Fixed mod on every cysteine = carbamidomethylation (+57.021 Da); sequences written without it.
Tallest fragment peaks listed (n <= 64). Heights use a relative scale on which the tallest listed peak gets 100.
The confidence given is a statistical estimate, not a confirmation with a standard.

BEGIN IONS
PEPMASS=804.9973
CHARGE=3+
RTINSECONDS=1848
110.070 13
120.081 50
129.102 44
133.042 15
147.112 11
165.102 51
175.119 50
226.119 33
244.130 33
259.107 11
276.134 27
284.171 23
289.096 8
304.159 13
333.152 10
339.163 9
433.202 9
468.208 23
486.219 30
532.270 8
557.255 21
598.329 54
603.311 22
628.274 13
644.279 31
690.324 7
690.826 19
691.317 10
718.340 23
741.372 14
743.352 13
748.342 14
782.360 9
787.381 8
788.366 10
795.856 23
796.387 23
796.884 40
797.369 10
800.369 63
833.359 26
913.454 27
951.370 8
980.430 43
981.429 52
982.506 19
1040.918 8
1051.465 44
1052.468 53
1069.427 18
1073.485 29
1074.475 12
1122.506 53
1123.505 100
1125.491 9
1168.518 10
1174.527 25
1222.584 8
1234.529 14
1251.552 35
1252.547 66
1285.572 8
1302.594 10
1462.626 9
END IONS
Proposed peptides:
  FQGPTCEMCQTCLGVCAEHK	very strong, 99%
Chemical formula: C97H153N29O33S5 | Share of listed intensity explained: 29% | Bond coverage: 12 of 19 | Protein: Integrin beta-1 (ITGB1, P53712) | Residues: 625-644 | Species: Bos taurus | Precursor neutral mass: 2411.970 Da | Stretches of unproven order: F1-Q2, P4-M8, C16-E18
Fragment assignments: 110.070 [imm H] | 120.081 [imm F] | 129.102 [y1-H2O] | 133.042 [imm C(cam)] | 147.112 [y1] | 259.107 [b2-NH3] | 276.134 [b2] | 284.171 [y2] | 333.152 [b3] | 644.279 [y5] | 743.352 [y6] | 782.360 [y7-H2O] | 800.369 [y7] | 913.454 [y8] | 951.370 [b8] | 1040.918 [y17 2+] | 1069.427 [y18 2+] | 1073.485 [y9] | 1174.527 [y10] | 1285.572 [y11-NH3] | 1302.594 [y11] | 1462.626 [y12]

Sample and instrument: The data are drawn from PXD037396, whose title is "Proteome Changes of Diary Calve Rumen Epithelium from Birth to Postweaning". The biological source of the sample is Bos taurus. The study follows how the rumen epithelium of dairy calves changes in protein make-up from birth to after weaning. Male Holstein calves were sampled at day 0, 30, 60 and 90 of age, five per age. Their rumen epithelium was profiled by label-free shotgun proteomics. The sample: strain: Holstein; material: rumen epithelium. Enzymatic digestion was performed using trypsin. The peptide ions were fragmented by HCD; the mass spectrometer was Q Exactive HF.